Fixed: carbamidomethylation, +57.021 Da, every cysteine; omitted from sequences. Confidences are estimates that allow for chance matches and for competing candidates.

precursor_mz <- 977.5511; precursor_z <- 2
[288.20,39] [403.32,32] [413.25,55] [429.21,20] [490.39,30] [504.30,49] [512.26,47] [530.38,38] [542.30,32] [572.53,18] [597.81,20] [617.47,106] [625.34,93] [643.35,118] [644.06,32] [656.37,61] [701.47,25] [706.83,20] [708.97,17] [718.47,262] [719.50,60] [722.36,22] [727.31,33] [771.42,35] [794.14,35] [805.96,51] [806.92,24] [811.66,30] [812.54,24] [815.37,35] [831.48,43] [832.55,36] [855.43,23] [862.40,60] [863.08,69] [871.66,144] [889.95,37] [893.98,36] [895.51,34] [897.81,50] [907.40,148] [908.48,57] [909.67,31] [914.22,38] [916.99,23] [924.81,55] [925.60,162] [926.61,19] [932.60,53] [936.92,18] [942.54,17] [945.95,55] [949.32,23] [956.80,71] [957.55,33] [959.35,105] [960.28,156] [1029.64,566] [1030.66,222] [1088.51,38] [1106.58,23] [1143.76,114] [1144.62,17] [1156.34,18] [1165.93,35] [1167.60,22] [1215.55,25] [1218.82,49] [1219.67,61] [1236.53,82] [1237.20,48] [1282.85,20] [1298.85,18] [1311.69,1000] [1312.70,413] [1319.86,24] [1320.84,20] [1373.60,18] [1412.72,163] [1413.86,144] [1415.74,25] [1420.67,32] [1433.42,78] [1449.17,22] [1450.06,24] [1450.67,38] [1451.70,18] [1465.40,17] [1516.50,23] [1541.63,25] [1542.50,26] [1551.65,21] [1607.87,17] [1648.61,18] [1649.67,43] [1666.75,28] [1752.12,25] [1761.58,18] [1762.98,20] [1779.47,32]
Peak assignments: y12 1311.69, y9 1029.64, y12 13C 1312.70, y6 718.47, y9 13C 1030.66, y13 1412.72, b9 925.60, b9-18 907.40, y13 13C 1413.86, y16(2+) 871.66, b6 643.35, y10 1143.76, y5 617.47, b6-18 625.34, b12 1236.53, b12-17 1219.67, y12(2+) 656.37, y6 13C 719.50, b4 413.25, y8 932.60, y4 504.30, b12-18 1218.82, y7 831.48, y2 288.20, y14(2+) 771.42, y3 403.32, b5 542.30, b8 811.66, y6-17 701.47, b13-18 1319.86, b11-17 1106.58, b7-18 722.36, b17-17 1762.98, b9 13C 926.61, y10 13C 1144.62
Proposed peptide: LVISETPANPTLTLTDIR [99%]
PTMs: none; Molecular formula: C86H148N22O29; Theoretical neutral mass: 1953.0783 Da; Share of listed intensity explained: 66%; Backbone bonds with an ion: 13 of 17; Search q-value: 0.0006; Protein match: plant cystathionine gamma-synthase (Tb09.211.3330, Q38DH3); Residues: 197-214; Observed mass: 1953.088 Da; Stretches of unproven order: L1-V2, I3-S4, P7-A8, I17-R18

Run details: The sample was prepared from Trypanosoma brucei. The sample: material: cell lysate; treatment: affinity pull-down with TbUMSBP2 bait; extract: high-salt eluate, SDS-PAGE gel band, tryptic digest. Peptides were generated by digestion with trypsin. Fragment spectra were generated by CID and measured on LTQ Orbitrap. Fragments were measured at unit resolution, so match them within 0.5 m/z.